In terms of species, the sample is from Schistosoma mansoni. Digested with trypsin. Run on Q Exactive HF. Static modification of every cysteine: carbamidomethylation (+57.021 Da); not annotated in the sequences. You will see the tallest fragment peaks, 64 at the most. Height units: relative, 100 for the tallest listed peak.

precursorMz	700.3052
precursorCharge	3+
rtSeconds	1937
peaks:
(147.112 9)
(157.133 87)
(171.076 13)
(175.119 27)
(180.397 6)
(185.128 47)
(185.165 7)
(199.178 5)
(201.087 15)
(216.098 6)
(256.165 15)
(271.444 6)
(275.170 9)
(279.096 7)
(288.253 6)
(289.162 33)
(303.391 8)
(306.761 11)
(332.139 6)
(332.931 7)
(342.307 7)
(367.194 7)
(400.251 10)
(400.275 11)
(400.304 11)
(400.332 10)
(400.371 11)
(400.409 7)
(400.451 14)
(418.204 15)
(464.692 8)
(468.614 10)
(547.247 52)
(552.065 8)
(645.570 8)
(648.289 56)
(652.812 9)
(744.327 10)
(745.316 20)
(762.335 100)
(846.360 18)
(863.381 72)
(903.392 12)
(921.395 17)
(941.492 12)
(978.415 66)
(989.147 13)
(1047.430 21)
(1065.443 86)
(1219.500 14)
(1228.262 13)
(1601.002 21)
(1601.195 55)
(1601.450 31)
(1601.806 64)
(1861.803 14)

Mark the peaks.
175.12: y1+
289.16: y2+
418.20: y3+
547.25: y4+
648.29: y5+
762.34: y6+
863.38: y7+
978.42: y8+
1065.44: y9+
185.13: b2+
256.17: b3+
921.40: b10+
744.33: y6-H2O+
745.32: y6-NH3+
1047.43: y9-H2O+
367.19: b4-H2O+
846.36: b9-H2O+
903.39: b10-H2O+
157.13: a2+
201.09: int. AE
216.10: int. TN

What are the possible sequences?
- AIAESM[Oxidation]STGGLSDTNTEENR (good, 90%)

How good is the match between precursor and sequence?
Against the calculated m/z of 700.3113, the error is -8.7 ppm.

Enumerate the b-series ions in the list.
b2, b3 and b10.